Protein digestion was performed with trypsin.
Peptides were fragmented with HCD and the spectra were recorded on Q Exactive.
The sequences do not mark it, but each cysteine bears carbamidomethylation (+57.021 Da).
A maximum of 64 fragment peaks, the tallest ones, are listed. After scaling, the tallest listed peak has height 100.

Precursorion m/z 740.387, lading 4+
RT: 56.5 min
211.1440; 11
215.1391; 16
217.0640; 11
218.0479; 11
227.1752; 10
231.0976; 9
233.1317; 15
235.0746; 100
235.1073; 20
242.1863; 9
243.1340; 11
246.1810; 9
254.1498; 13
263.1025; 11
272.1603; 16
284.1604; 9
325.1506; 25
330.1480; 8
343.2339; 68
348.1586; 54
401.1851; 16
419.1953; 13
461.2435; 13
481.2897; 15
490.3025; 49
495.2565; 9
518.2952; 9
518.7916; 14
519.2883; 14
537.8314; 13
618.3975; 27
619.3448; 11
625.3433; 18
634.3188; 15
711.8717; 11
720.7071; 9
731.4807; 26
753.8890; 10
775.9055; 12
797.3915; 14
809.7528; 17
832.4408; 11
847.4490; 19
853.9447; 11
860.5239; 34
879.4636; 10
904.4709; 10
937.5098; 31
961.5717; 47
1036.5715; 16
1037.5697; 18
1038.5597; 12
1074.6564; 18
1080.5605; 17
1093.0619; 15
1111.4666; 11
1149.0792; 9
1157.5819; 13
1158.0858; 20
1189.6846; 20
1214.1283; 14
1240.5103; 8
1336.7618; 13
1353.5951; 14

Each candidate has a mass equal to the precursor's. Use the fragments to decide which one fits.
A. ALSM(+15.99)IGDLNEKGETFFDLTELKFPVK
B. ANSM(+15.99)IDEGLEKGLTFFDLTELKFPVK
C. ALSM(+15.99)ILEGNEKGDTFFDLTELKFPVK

Answer: C
b and y ions that find a matching peak: 17 for A, 12 for B and 19 for C.

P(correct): 99%
Ions assigned:
235.0746 int(SM(+15.99))
343.2339 y3
348.1586 int(LSM(+15.99))
490.3025 y4
961.5717 y8
860.5239 y7
618.3975 y5
731.4807 y6
235.1073 int(FD-CO)
1189.6846 y10
1158.0858 y20(2+) isotope
847.4490 y22(3+)
1074.6564 y9
809.7528 y21(3+)
272.1603 b3
215.1391 int(LT)
401.1851 b4-H2O
1093.0619 y19(2+)
481.2897 y8(2+)
1214.1283 y21(2+)
537.8314 y9(2+)
461.2435 int(LSM(+15.99)I)
254.1498 b3-H2O
419.1953 b4
1336.7618 y11
1157.5819 y20(2+)
243.1340 int(LE)
263.1025 int(FD)
217.0640 int(SM(+15.99)-H2O)
227.1752 int(IL)
246.1810 y2
518.2952 int(ELKF)
1149.0792 y20-NH3(2+)
231.0976 int(TE)
242.1863 int(LK)
330.1480 int(LSM(+15.99)-H2O)